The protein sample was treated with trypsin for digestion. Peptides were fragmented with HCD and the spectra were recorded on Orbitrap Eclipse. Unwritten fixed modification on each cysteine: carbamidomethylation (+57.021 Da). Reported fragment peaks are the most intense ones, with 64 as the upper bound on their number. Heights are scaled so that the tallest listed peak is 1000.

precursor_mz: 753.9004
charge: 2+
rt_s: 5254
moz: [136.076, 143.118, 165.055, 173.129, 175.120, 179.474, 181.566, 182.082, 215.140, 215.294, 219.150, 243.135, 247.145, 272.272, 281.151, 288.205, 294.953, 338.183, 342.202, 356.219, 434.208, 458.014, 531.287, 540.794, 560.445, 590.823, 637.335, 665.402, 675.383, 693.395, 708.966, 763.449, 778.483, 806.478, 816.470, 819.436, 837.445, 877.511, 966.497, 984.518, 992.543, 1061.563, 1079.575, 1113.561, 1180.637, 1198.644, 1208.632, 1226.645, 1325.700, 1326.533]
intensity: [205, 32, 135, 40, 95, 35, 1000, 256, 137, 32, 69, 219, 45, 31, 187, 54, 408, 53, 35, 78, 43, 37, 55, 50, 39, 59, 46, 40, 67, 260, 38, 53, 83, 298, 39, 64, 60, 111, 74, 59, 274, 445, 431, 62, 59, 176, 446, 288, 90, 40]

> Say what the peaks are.
imm. Y 136.076 | y1 182.082 | a2 215.140 | FV-CO internal 219.150 | b2 243.135 | FV internal 247.145 | y2 281.151 | LSH internal 338.183 | b3 356.219 | b10-H2O++ 531.287 | a6 665.402 | b6-H2O 675.383 | b6 693.395 | a7 778.483 | b7 806.478 | b8 877.511 | b9 992.543 | b10-H2O 1061.563 | b10 1079.575 | a11 1198.644 | b11-H2O 1208.632 | b11 1226.645

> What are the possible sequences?
LELLSHIADSFVY
Conf.: very high

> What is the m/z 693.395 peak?
m/z 693.395 corresponds to b6, i.e. the first 6 residues (LELLSH), charge 1+.

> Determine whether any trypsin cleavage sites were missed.
Zero missed sites.

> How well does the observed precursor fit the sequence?
That is an error of +6.4 ppm, since the calculated m/z is 753.8956.